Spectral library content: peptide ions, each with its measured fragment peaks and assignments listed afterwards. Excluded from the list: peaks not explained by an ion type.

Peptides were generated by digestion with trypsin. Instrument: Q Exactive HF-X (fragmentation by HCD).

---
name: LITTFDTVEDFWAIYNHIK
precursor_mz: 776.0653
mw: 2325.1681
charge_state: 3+
peak_list:
  - [199.180, 100.0, "a2"]
  - [227.175, 31.1, "b2"]
  - [260.196, 16.5, "y2"]
  - [328.222, 6.2, "b3"]
  - [346.140, 7.4, "TFD-H2O internal"]
  - [364.152, 13.0, "TFD internal"]
  - [397.255, 10.8, "y3"]
  - [415.170, 6.4, "YNH internal"]
  - [511.298, 14.1, "y4"]
  - [528.254, 12.9, "IYNH internal"]
  - [674.359, 36.6, "y5"]
  - [787.448, 22.7, "y6"]
  - [858.484, 45.9, "y7"]
  - [1027.523, 6.2, "y8-NH3"]
  - [1044.557, 21.5, "y8"]
  - [1191.629, 9.5, "y9"]
  - [1192.622, 10.6, "y9 iso1"]
  - [1289.611, 6.3, "y10-NH3"]
  - [1306.662, 16.4, "y10"]
  - [1435.707, 30.1, "y11"]
  - [1534.773, 12.5, "y12"]
  - [1750.819, 6.8, "y14"]
Match probability: 99%

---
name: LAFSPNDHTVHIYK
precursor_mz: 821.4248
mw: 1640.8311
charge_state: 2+
peak_list:
  - [120.081, 100.0, "imm F"]
  - [129.102, 50.5, "y1-H2O"]
  - [130.086, 20.9, "y1-NH3"]
  - [136.075, 30.8, "imm Y"]
  - [147.113, 41.0, "y1"]
  - [157.133, 34.6, "a2"]
  - [185.128, 62.1, "b2"]
  - [201.124, 16.3, "TV internal"]
  - [235.108, 20.8, "FS internal"]
  - [292.166, 11.7, "y2-H2O"]
  - [310.175, 86.5, "y2"]
  - [327.129, 13.7, "PND internal"]
  - [332.197, 25.9, "b3"]
  - [419.231, 14.8, "b4"]
  - [423.259, 27.4, "y3"]
  - [560.321, 29.1, "y4"]
  - [603.302, 13.8, "y10-H2O++"]
  - [610.295, 49.0, "b11++"]
  - [612.313, 85.9, "y10++"]
  - [655.831, 40.5, "y11++"]
  - [659.382, 10.8, "y5"]
  - [666.838, 18.5, "b12++"]
  - [729.362, 29.1, "y12++"]
  - [760.430, 11.3, "y6"]
  - [764.873, 12.7, "y13++"]
  - [765.380, 14.5, "y13++ iso1"]
  - [812.405, 12.0, "parent-H2O++"]
  - [812.912, 17.2, "parent-NH3++"]
  - [897.485, 21.6, "y7"]
  - [1082.522, 16.5, "b10"]
  - [1219.572, 21.0, "b11"]
  - [1223.615, 64.1, "y10"]
  - [1310.639, 18.3, "y11"]
  - [1332.670, 13.1, "b12"]
Match probability: 99%

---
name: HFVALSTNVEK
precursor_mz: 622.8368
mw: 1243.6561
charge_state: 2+
peak_list:
  - [86.097, 39.8, "imm L/I"]
  - [87.056, 7.5, "imm N"]
  - [102.055, 11.4, "imm E"]
  - [110.071, 100.0, "imm H"]
  - [120.081, 16.5, "imm F"]
  - [129.102, 33.2, "y1-H2O"]
  - [130.086, 19.3, "y1-NH3"]
  - [147.113, 35.1, "y1"]
  - [171.112, 3.9, "VA internal"]
  - [201.123, 3.8, "LS internal"]
  - [216.098, 5.0, "TN internal"]
  - [257.139, 55.9, "a2"]
  - [276.155, 15.4, "y2"]
  - [285.134, 73.5, "b2"]
  - [366.191, 24.2, "b3-H2O"]
  - [375.221, 5.3, "y3"]
  - [384.203, 13.3, "b3"]
  - [426.717, 5.4, "b8-H2O++"]
  - [455.237, 9.4, "b4"]
  - [489.266, 6.0, "y4"]
  - [568.319, 10.0, "b5"]
  - [590.308, 4.7, "y5"]
  - [613.832, 4.9, "parent-H2O++"]
  - [655.351, 5.0, "b6"]
  - [677.347, 13.2, "y6"]
  - [790.428, 7.9, "y7"]
  - [852.430, 5.6, "b8-H2O"]
  - [861.468, 24.6, "y8"]
  - [870.438, 8.9, "b8"]
  - [960.537, 39.5, "y9"]
  - [969.518, 4.8, "b9"]
  - [1107.603, 20.6, "y10"]
Match probability: 99%

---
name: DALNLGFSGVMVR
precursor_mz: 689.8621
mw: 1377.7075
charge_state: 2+
peak_list:
  - [120.081, 88.9, "imm F"]
  - [159.076, 16.6, "a2"]
  - [175.119, 32.2, "y1"]
  - [187.072, 26.8, "b2"]
  - [300.156, 22.9, "b3"]
  - [405.225, 14.4, "y3"]
  - [414.197, 15.0, "b4"]
  - [531.283, 26.3, "y10-H2O++"]
  - [648.349, 32.1, "y6"]
  - [795.408, 20.7, "y7"]
  - [852.438, 100.0, "y8"]
  - [965.530, 30.1, "y9"]
  - [1079.568, 31.4, "y10"]
Match probability: 99%